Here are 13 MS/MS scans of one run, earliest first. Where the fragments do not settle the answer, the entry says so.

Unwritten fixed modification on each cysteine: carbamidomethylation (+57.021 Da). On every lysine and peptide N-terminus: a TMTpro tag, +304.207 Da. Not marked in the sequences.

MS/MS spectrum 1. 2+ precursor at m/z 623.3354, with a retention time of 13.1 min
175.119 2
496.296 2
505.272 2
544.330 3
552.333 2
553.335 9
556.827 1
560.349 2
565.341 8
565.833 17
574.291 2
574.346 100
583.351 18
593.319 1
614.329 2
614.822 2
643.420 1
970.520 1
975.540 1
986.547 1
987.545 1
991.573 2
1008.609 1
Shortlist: {"LRS[Phospho]ATASR": 0.85, "something unlisted": 0.15}
Annotation: 574.346 = precursor-H3PO4++ | 175.119 = y1 | 614.329 = precursor-H2O++ | 614.822 = precursor-NH3++ | 505.272 = y5 | 574.291 = y6-H3PO4 | 643.420 = b3-H3PO4

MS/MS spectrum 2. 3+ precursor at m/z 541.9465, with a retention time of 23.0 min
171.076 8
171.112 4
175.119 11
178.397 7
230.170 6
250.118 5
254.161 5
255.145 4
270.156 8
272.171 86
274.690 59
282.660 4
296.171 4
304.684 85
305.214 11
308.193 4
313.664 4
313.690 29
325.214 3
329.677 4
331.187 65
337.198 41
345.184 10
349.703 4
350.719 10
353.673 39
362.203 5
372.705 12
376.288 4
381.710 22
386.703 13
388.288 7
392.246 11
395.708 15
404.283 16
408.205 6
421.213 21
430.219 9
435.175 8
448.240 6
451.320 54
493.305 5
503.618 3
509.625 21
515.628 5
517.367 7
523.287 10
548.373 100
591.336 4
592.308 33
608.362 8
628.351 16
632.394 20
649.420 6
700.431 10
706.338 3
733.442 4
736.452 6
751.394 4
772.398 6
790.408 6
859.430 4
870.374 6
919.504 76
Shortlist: {"SMS[Phospho]PTSTPK": 0.98}
Annotation: 548.373 = y2 | 274.690 = y2++ | 451.320 = y1 | 592.308 = b3-H3PO4 | 632.394 = y3-NH3 | 305.214 = intact tag | 392.246 = b1 | 523.287 = b2 | 736.452 = y4 | 790.408 = b5-H3PO4 | 649.420 = y3 | 870.374 = b5-H2O | 325.214 = y3++

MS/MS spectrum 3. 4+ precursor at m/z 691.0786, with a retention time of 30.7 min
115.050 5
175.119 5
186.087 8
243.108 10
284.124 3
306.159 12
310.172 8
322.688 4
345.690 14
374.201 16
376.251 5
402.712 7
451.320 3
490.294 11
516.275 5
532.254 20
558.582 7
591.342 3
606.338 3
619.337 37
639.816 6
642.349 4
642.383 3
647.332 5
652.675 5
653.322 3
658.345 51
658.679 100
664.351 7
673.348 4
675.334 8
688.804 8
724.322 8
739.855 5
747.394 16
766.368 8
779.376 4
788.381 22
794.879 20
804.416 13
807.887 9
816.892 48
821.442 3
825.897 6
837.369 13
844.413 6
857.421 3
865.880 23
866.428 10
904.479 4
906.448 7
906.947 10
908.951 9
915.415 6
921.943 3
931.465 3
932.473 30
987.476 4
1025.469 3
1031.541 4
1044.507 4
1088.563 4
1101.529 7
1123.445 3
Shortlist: {"ANEAGGQVGPEAPRPPETS[Phospho]PEMR": 0.90, "ANEAGGQVGPEAPRPPET[Phospho]SPEMR": 0.10}
These differ only in where the modification sits.
Annotation under the best match: 816.892 = y15-H3PO4++ | 619.337 = b3 | 932.473 = b7 | 865.880 = y15++ | 788.381 = y14-H3PO4++ | 532.254 = y4 | 747.394 = b5 | 804.416 = b6 | 837.369 = y14++ | 306.159 = y2 | 490.294 = b2 | 243.108 = internal GGQ | 866.428 = y16-H3PO4++ | 675.334 = y12-H3PO4++ | 186.087 = internal GQ | 688.804 = y11++ | 724.322 = y12++ | 558.582 = y14+++ | 639.816 = y11-H3PO4++ | 915.415 = y16++ | 376.251 = b1 | 739.855 = y13-H3PO4++ | 115.050 = internal GG | 175.119 = y1 | 1031.541 = b8 | 673.348 = b4-NH3 | 1088.563 = b9 | 987.476 = y19-H3PO4++ | 904.479 = a7 | 1123.445 = y9 | 1025.469 = y9-H3PO4 | 591.342 = a3 | 284.124 = internal GPE

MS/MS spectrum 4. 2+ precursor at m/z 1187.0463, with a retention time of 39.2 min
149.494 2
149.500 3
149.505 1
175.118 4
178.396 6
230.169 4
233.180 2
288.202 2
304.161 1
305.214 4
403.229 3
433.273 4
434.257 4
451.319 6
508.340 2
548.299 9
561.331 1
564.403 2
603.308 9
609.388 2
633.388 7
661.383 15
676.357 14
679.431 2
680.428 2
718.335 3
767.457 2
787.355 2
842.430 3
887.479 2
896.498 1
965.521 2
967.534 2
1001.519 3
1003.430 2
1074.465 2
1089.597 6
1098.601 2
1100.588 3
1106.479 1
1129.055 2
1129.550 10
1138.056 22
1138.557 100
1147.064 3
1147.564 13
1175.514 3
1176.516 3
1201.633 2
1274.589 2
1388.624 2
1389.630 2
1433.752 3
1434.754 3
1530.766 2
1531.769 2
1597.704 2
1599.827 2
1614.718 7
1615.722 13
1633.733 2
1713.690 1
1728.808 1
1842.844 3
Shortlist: {"ENLPENVTASES[Phospho]DAEVER": 0.80, "ENLPENVTAS[Phospho]ESDAEVER": 0.15}
These differ only in where the modification sits.
Annotation under the best match: 1138.056 = precursor-H3PO4++ | 661.383 = b3 | 1615.722 = y15-H3PO4 isotope | 548.299 = b2 | 603.308 = y5 | 1614.718 = y15-H3PO4 | 633.388 = a3 | 434.257 = b1 | 175.118 = y1 | 305.214 = intact tag | 1176.516 = y11-H3PO4 isotope | 1100.588 = b7 | 1175.514 = y11-H3PO4 | 403.229 = y3 | 718.335 = y6 | 1001.519 = b6 | 1003.430 = y9-H3PO4 | 1389.630 = y13-H3PO4 isotope | 1388.624 = y13-H3PO4 | 1201.633 = b8 | 1074.465 = y10-H3PO4 | 787.355 = y7-H3PO4 | 887.479 = b5 | 1274.589 = y12-H3PO4 | 304.161 = y2

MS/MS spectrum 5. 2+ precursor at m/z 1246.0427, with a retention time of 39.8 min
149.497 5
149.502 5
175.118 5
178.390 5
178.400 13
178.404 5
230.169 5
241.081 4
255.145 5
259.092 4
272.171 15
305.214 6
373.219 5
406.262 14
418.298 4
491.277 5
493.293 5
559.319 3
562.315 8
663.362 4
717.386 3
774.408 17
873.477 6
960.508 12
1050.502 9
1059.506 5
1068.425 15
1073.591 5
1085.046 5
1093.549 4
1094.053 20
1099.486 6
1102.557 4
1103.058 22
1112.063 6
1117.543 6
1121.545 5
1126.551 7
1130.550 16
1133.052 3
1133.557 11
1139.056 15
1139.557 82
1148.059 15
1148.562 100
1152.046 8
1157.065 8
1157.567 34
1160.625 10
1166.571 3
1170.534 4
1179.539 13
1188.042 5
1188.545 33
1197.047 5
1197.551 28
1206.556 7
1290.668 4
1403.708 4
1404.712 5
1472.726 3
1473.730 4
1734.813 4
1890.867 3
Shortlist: {"TSS[Phospho]TCS[Phospho]NESLSVGGTSVTPR": 0.85, "TSST[Phospho]CS[Phospho]NESLSVGGTSVTPR": 0.10}
These differ only in where the modification sits.
Annotation under the best match: 774.408 = y8 | 272.171 = y2 | 406.262 = b1 | 960.508 = y10 | 1160.625 = y12 | 562.315 = b3-H3PO4 | 305.214 = intact tag | 873.477 = y9 | 373.219 = y3 | 493.293 = b2 | 175.118 = y1 | 1073.591 = y11 | 1404.712 = y14 isotope | 1197.047 = precursor-H3PO4++ | 255.145 = y2-NH3 | 1473.730 = y15-H3PO4 isotope | 1403.708 = y14 | 663.362 = b4-H3PO4 | 717.386 = y7 | 1472.726 = y15-H3PO4 | 559.319 = y5

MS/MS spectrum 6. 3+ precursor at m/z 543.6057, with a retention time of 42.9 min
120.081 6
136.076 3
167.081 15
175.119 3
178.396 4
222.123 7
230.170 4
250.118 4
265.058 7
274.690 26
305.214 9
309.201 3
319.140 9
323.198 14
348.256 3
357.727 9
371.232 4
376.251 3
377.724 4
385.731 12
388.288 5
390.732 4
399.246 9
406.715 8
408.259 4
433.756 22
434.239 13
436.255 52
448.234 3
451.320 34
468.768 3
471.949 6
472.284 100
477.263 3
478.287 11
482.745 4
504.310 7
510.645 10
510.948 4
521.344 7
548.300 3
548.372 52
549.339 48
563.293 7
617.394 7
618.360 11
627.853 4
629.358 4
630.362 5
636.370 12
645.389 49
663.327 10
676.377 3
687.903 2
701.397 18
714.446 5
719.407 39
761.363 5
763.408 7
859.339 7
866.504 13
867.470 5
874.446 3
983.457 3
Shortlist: {"MIST[Phospho]PS[Phospho]PK": 0.99}
Annotation: 548.372 = y2 | 436.255 = b1 | 549.339 = b2 | 719.407 = b4-H3PO4 | 451.320 = y1 | 274.690 = y2++ | 636.370 = b3 | 618.360 = b3-H2O | 357.727 = y4-H3PO4++ | 305.214 = intact tag | 406.715 = y4++ | 617.394 = y3-H3PO4 | 521.344 = a2 | 265.058 = internal PS[Phospho] | 714.446 = y4-H3PO4 | 408.259 = a1 | 510.948 = precursor-H3PO4+++ | 309.201 = y3-H3PO4++ | 983.457 = b6-H3PO4 | 448.234 = y5-H3PO4++

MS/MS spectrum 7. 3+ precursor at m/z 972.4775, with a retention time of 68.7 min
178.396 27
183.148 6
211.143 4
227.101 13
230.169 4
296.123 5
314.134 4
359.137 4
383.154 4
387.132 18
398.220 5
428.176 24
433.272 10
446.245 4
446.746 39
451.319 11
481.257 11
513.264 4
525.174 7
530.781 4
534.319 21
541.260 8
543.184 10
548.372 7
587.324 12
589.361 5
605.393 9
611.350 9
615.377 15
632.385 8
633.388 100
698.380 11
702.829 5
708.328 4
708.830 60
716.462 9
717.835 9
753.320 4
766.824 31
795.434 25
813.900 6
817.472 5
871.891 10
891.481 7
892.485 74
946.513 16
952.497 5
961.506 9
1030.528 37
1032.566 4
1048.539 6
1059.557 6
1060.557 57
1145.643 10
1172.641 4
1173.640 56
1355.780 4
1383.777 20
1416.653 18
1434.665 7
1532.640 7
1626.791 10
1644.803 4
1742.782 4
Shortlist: {"QTVPSENIPLPECSS[Phospho]PPSCK": 0.98}
Annotation: 633.388 = b3 | 892.485 = y5 | 1060.557 = b7 | 1173.640 = b8 | 446.746 = y5++ | 766.824 = y10++ | 795.434 = y4 | 428.176 = internal PSEN | 534.319 = b2 | 1383.777 = b10 | 387.132 = internal PEC | 946.513 = b6 | 615.377 = b3-H2O | 227.101 = internal PE | 698.380 = y3 | 451.319 = y1 | 481.257 = y6-H3PO4++ | 871.891 = y12++ | 433.272 = b1 | 1145.643 = a8 | 605.393 = a3 | 717.835 = y10-H3PO4++ | 961.506 = y6-H3PO4 | 611.350 = y2 | 541.260 = internal PSENI | 1532.640 = y10 | 1434.665 = y10-H3PO4 | 183.148 = internal IP-CO | 1048.539 = y7-H3PO4 | 296.123 = internal PSE-H2O | 817.472 = b5 | 398.220 = y4++ | 1644.803 = y12-H3PO4 | 211.143 = internal IP | 1032.566 = a7 | 314.134 = internal PSE | 1355.780 = a10 | 1742.782 = y12

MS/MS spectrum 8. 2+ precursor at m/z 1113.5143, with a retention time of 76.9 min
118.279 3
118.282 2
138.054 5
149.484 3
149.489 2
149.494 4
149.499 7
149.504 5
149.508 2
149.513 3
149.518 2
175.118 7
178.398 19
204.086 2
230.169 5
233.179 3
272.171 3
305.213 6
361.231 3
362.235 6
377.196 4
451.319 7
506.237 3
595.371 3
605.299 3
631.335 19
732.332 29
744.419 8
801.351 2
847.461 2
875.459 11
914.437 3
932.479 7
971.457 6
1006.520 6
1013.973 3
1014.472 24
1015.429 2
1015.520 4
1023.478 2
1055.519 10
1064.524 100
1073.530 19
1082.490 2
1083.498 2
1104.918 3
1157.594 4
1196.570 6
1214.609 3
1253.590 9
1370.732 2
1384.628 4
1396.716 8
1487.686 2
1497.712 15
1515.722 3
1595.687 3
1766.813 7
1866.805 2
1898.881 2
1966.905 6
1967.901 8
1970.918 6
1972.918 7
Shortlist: {"GPGDLMGPQGLS[Phospho]PEEMAR": 0.99}
Annotation: 1064.524 = precursor-H3PO4++ | 732.332 = y6 | 631.335 = b4 | 1497.712 = y14-H3PO4 | 875.459 = b6 | 1253.590 = y12-H3PO4 | 744.419 = b5 | 1396.716 = b12-H3PO4 | 1766.813 = y17-H3PO4 | 932.479 = b7 | 175.118 = y1 | 971.457 = y9-H3PO4 | 1196.570 = y11-H3PO4 | 362.235 = b1 | 305.213 = intact tag | 1384.628 = y13-H3PO4 | 377.196 = y3 | 1157.594 = b9 | 506.237 = y4 | 1595.687 = y14 | 914.437 = y8-H3PO4 | 1214.609 = b10 | 847.461 = a6 | 801.351 = y7-H3PO4

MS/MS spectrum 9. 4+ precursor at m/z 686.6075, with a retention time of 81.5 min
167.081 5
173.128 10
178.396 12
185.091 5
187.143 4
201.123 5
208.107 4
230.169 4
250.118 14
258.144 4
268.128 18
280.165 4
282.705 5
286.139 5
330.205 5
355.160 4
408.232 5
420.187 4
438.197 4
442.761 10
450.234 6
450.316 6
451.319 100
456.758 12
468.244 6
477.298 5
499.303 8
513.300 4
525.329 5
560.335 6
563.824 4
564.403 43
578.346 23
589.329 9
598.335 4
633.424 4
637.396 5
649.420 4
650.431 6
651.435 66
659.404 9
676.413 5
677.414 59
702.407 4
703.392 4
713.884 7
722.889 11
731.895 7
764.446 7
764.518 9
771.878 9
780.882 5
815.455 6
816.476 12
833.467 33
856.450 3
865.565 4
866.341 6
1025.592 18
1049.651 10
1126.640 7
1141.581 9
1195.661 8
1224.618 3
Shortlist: {"TATVSS[Phospho]PLTS[Phospho]PTSPSTLSLK": 0.60, "TATVSS[Phospho]PLTSPTS[Phospho]PSTLSLK": 0.30}
These differ only in where the modification sits.
Annotation under the best match: 451.319 = y1 | 651.435 = y3 | 677.414 = b4 | 564.403 = y2 | 833.467 = b6-H3PO4 | 578.346 = b3 | 268.128 = internal PTS-H2O | 173.128 = internal TV-CO | 1049.651 = y7 | 1141.581 = b8 | 659.404 = b4-H2O | 764.518 = y4 | 764.446 = b5 | 560.335 = b3-H2O | 477.298 = b2 | 286.139 = internal PTS | 201.123 = internal TV | 282.705 = y2++ | 167.081 = internal SP-H2O | 185.091 = internal SP | 525.329 = y7++ | 649.420 = a4 | 865.565 = y5 | 702.407 = y11-H3PO4++ | 633.424 = y3-H2O | 1224.618 = b9-H2O

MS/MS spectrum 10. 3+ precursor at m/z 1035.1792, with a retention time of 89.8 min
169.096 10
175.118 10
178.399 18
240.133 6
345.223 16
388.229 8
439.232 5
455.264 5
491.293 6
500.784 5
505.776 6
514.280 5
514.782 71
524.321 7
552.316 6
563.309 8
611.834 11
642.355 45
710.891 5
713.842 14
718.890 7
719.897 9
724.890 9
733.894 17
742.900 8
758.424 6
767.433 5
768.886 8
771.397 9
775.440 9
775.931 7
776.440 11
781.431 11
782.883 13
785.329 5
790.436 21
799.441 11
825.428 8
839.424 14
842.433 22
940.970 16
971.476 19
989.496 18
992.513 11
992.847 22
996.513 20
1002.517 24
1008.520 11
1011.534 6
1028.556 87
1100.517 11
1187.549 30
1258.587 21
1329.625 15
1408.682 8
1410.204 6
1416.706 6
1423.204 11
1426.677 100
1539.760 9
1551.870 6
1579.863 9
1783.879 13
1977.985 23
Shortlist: {"WQRPSS[Phospho]PPPFLPAASEEAEPAEGLR": 0.95}
Annotation: 1426.677 = y14 | 1028.556 = b6-H3PO4 | 514.782 = b6-H3PO4++ | 642.355 = y6 | 1187.549 = y11 | 1977.985 = y19 | 842.433 = y8 | 1258.587 = y12 | 790.436 = b11-H3PO4++ | 971.476 = y9 | 989.496 = y19++ | 733.894 = b10-H3PO4++ | 940.970 = y18++ | 345.223 = y3 | 1329.625 = y13 | 839.424 = b11++ | 713.842 = y14++ | 782.883 = b10++ | 1783.879 = y17 | 1100.517 = y10 | 611.834 = b8-H3PO4++ | 175.118 = y1 | 169.096 = internal PA | 771.397 = y7 | 1539.760 = y15 | 1579.863 = b11-H3PO4 | 388.229 = b3++ | 563.309 = b7-H3PO4++ | 491.293 = b1 | 552.316 = internal PPPFL | 240.133 = internal PAA | 758.424 = b3-NH3 | 455.264 = internal PPFL | 439.232 = internal PPPF

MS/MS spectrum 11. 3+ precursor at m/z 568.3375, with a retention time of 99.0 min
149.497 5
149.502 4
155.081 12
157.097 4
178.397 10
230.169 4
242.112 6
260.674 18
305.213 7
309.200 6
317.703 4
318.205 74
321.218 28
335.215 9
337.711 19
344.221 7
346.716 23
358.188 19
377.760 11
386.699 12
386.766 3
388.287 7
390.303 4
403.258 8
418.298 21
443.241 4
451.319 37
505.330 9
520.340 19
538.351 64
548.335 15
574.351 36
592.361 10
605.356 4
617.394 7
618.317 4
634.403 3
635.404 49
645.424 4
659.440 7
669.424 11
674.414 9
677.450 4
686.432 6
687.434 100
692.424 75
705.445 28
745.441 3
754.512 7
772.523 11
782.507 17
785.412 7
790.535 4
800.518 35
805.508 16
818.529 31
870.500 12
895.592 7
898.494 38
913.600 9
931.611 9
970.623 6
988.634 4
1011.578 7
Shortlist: {"LSS[Phospho]LIIGPSK": 0.98}
Annotation: 687.434 = b4-H3PO4 | 692.424 = y4 | 318.205 = y3++ | 538.351 = y2 | 635.404 = y3 | 898.494 = b5 | 451.319 = y1 | 574.351 = b3-H3PO4 | 800.518 = b5-H3PO4 | 346.716 = y4++ | 418.298 = b1 | 337.711 = y4-H2O++ | 520.340 = y2-H2O | 260.674 = y2-H2O++ | 805.508 = y5 | 155.081 = internal GP | 870.500 = a5 | 674.414 = y4-H2O | 505.330 = b2 | 913.600 = b6-H3PO4 | 403.258 = y5++ | 785.412 = b4 | 305.213 = intact tag | 617.394 = y3-H2O | 1011.578 = b6 | 309.200 = y3-H2O++ | 970.623 = b7-H3PO4 | 242.112 = internal GPS | 390.303 = a1

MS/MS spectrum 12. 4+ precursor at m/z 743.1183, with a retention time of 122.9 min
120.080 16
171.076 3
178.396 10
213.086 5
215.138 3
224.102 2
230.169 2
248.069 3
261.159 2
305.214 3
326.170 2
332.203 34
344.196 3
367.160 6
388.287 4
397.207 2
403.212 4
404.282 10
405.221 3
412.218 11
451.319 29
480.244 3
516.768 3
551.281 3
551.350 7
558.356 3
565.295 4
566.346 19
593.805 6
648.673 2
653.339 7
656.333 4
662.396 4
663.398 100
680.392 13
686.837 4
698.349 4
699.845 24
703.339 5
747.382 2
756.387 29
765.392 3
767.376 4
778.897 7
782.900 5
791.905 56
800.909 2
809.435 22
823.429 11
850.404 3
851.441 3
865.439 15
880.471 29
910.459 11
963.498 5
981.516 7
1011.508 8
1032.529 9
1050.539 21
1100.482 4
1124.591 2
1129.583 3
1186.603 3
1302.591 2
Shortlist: {"VFEEATS[Phospho]PGPDLAFLTSCPDK": 0.98}
Annotation: 663.398 = y3 | 332.203 = y3++ | 880.471 = b5 | 451.319 = y1 | 809.435 = b4 | 1050.539 = b7-H3PO4 | 566.346 = y2 | 120.080 = immonium F | 680.392 = b3 | 412.218 = y4++ | 910.459 = y5 | 823.429 = y4 | 404.282 = b1 | 1011.508 = y6 | 981.516 = b6 | 551.350 = b2 | 367.160 = internal PGPD | 213.086 = internal PD | 403.212 = y4-H2O++ | 305.214 = intact tag | 215.138 = internal LT | 248.069 = internal SC | 480.244 = internal PGPDL | 551.281 = internal PGPDLA | 1302.591 = b9 | 326.170 = internal PDL | 397.207 = internal PDLA | 261.159 = internal FL | 1124.591 = y7

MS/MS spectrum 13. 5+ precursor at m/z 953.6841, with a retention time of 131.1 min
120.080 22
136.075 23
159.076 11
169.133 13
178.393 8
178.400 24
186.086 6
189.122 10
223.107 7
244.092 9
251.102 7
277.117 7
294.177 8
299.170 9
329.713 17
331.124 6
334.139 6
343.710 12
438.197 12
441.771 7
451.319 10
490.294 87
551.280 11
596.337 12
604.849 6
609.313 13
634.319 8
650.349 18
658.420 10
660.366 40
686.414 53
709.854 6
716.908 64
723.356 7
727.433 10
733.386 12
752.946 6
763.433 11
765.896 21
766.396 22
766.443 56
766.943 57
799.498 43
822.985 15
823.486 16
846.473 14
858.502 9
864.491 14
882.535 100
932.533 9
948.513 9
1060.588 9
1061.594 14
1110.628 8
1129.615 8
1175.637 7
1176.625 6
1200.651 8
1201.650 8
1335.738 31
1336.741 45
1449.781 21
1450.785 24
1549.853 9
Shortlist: {"GQPVLT[Phospho]PPDQLVIANIDQSDFEGFSYVNPQFVHPILQSAV": 0.90}
Annotation: 882.535 = b6-H3PO4 | 490.294 = b2 | 686.414 = b4 | 1336.741 = y12 isotope | 799.498 = b5 | 1335.738 = y12 | 1450.785 = y13 isotope | 136.075 = immonium Y | 120.080 = immonium F | 1449.781 = y13 | 650.349 = internal PPDQLV | 846.473 = y8-H2O | 864.491 = y8 | 609.313 = internal PQFVH | 438.197 = internal PPDQ | 551.280 = internal PPDQL | 658.420 = a4 | 189.122 = y2 | 727.433 = y7 | 299.170 = internal IAN | 1110.628 = y10 | 334.139 = internal FEG | 331.124 = internal DQS

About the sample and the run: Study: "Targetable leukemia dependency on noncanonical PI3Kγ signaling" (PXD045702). The sample was prepared from Homo sapiens. The digesting enzyme was trypsin. MS2 spectra: HCD, acquired on Orbitrap Fusion Lumos.